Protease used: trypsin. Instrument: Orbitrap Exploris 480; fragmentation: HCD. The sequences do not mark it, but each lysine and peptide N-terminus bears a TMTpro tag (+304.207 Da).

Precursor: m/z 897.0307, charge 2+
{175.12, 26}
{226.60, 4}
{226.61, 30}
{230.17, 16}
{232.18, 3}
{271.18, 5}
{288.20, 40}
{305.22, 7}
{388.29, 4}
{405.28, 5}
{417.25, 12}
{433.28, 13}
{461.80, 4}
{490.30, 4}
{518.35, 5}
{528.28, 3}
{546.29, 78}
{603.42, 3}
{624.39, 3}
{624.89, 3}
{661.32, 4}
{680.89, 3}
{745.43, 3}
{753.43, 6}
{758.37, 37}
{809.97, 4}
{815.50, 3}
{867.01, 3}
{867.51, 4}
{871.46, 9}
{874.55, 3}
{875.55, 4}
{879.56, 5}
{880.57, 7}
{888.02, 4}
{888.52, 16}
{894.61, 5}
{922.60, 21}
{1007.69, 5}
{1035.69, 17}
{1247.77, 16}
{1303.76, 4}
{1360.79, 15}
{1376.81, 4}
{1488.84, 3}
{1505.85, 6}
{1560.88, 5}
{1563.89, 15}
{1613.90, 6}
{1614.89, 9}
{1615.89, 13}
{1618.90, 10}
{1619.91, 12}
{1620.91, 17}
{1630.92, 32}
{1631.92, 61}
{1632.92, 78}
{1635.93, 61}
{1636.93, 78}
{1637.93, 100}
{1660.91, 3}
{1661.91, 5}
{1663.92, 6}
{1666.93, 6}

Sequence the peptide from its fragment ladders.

Precursor m/z 897.0307 at 2+ works out to 1792.047 Da neutral mass.

y series, C-terminal end first, starting from the mass of water plus a proton (19.018):
y1 175.12: +156.10 = R
y2 288.20: +113.08 = L/I
y3 417.25: +129.05 = E
y4 546.29: +129.04 = E
y5 661.32: +115.03 = D
y6 758.37: +97.05 = P
y7 871.46: +113.09 = L/I
y8 1303.76: +432.30 = K(+304.21)
y9 1360.79: +57.03 = G
MH+ minus the last y ion: 432.26 = Q with the terminal +304.21

The b ions, taken from the N-terminus, build up from a proton (1.007):
b1 433.28: +432.27 = Q with the terminal +304.21
b2 490.30: +57.02 = G
b3 922.60: +432.30 = K(+304.21)
b4 1035.69: +113.09 = L/I
b6 1247.77: +212.08 = a mass that would fit D + P
b7 1376.81: +129.04 = E
b8 1505.85: +129.04 = E
The whole peptide (MH+ - H2O) lies 269.19 above the last b ion, matching a mass that would fit L/I + R

So the match is QGKIPDEELR, and its mass works out to 1792.034 Da. The mass differences alone cannot distinguish L from I.

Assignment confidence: very strong, 99%
Fragment assignments: 175.12 y1, 271.18 y2-NH3, 288.20 y2, 305.22 tag ion, 405.28 a1, 417.25 y3, 433.28 b1, 490.30 b2, 528.28 y4-H2O, 546.29 y4, 603.42 int(GKI), 624.39 b6(2+), 624.89 b6(2+) iso1, 661.32 y5, 680.89 y9(2+), 753.43 b8(2+), 758.37 y6, 809.97 b9(2+), 871.46 y7, 888.02 p-H2O(2+), 888.52 p-NH3(2+), 894.61 a3, 922.60 b3, 1007.69 a4, 1035.69 b4, 1247.77 b6, 1303.76 y8, 1360.79 y9, 1376.81 b7, 1505.85 b8